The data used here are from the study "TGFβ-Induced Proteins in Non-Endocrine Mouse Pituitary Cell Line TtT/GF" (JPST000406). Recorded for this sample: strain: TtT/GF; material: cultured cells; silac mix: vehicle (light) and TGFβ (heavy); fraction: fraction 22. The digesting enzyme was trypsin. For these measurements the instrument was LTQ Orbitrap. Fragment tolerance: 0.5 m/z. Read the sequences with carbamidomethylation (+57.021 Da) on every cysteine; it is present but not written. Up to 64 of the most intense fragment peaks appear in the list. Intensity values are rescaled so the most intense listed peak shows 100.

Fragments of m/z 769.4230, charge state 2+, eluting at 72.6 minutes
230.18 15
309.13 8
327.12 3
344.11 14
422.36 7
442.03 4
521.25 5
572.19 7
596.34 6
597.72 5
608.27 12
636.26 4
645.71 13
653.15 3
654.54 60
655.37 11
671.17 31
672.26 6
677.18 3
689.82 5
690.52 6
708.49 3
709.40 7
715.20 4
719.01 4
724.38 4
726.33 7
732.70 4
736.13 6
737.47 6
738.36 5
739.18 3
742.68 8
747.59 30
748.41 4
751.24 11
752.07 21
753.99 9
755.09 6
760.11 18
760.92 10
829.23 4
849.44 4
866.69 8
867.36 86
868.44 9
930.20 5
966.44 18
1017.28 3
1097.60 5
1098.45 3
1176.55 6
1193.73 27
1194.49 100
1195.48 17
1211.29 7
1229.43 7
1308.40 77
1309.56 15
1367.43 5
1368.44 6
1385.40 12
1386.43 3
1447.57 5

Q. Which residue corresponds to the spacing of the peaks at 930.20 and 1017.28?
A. The observed gap, 87.08, agrees with the residue mass of serine (S), 87.03.

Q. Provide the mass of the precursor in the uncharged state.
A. By the relation M = (m/z − 1.00728) × 2, M is 1536.831 Da.

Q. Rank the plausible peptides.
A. TQNPMVTGTSVLGVK[Label:13C(6)] [almost certain, 99%]

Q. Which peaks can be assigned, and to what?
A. y3 at 309.13, b3-NH3 at 327.12, b3 at 344.11, y5 at 521.25, b5 at 572.19, y12++ at 597.72, y6 at 608.27, y13-H2O++ at 645.71, b6-H2O at 653.15, y13++ at 654.54, b6 at 671.17, b6 iso1 at 672.26, y7 at 709.40, y14++ at 719.01, prec-H2O++ at 760.11, b8 at 829.23, y9-H2O at 849.44, y9 at 867.36, y9 iso1 at 868.44, b9 at 930.20, y10 at 966.44, b10 at 1017.28, y11 at 1097.60, y12-H2O at 1176.55, y12 at 1194.49, y12 iso1 at 1195.48, b12 at 1229.43, y13 at 1308.40, y13 iso1 at 1309.56